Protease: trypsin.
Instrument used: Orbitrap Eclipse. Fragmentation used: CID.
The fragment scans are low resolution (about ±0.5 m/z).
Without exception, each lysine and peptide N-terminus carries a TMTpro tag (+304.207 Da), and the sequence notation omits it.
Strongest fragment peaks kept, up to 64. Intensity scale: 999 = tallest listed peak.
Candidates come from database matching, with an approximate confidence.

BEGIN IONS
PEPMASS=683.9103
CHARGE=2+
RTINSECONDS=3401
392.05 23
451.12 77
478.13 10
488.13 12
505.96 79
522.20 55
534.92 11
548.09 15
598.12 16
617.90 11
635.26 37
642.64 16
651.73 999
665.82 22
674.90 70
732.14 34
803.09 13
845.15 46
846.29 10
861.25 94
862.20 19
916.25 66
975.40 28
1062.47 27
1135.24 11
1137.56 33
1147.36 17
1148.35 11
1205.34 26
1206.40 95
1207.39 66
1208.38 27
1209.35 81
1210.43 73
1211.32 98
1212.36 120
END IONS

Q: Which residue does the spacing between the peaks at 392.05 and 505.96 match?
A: Taking the difference yields 113.91, in agreement with asparagine (N), residue mass 114.04.

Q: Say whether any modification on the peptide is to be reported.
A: No, none.

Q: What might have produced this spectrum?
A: SNPELAK (highly likely, 95%)

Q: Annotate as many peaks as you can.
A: y1 at 451.12, y2 at 522.20, y3 at 635.26, y5 at 861.25, y6 at 975.40, b1 at 392.05, b2 at 505.96, b4 at 732.14, b5 at 845.15, b6 at 916.25, a2 at 478.13, parent-H2O^2+ at 674.90, b5 isotope at 846.29, y5 isotope at 862.20

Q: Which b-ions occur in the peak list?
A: b1, b2, b4, b5 and b6.